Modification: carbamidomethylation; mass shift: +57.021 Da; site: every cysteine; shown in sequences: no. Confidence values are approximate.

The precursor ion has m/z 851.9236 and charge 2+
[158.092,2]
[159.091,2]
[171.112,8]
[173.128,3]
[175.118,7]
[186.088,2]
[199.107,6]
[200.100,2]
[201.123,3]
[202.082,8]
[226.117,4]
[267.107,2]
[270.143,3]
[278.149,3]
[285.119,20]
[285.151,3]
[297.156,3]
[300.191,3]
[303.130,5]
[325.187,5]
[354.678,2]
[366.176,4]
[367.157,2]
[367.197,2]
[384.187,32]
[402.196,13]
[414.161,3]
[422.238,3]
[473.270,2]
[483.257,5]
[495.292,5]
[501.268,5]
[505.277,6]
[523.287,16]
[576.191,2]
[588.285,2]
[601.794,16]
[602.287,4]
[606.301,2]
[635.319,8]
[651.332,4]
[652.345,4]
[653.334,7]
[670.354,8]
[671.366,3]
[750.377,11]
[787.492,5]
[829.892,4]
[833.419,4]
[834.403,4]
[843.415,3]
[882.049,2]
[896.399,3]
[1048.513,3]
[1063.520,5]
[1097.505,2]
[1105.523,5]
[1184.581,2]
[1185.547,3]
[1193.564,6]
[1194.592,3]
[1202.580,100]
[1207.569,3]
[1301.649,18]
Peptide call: NSTVVPGGGAIDMEISR, firm
Molecular formula: C70H119N21O26S | Matched intensity: 62%
Fragment ions: 158.092 -> y1-NH3+, 173.128 -> int(TV-CO), 175.118 -> y1+, 186.088 -> int(GGA), 201.123 -> int(TV), 202.082 -> b2+, 285.119 -> b3-H2O+, 300.191 -> int(TVV), 303.130 -> b3+, 384.187 -> b4-H2O+, 402.196 -> b4+, 473.270 -> a5+, 483.257 -> b5-H2O+, 501.268 -> b5+, 601.794 -> y12++, 635.319 -> y5+, 651.332 -> y13++, 843.415 -> p-NH3++, 1048.513 -> y10+, 1105.523 -> y11+, 1184.581 -> y12-H2O+, 1185.547 -> y12-NH3+, 1202.580 -> y12+, 1301.649 -> y13+

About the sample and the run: Species: Nicotiana benthamiana. Sample conditions: material: leaf; treatment: biotin labelling; time: 30 min; extract: streptavidin enrichment of biotinylated proteins. The protein sample was treated with trypsin for digestion. Fragmentation by HCD; spectra measured on Q Exactive.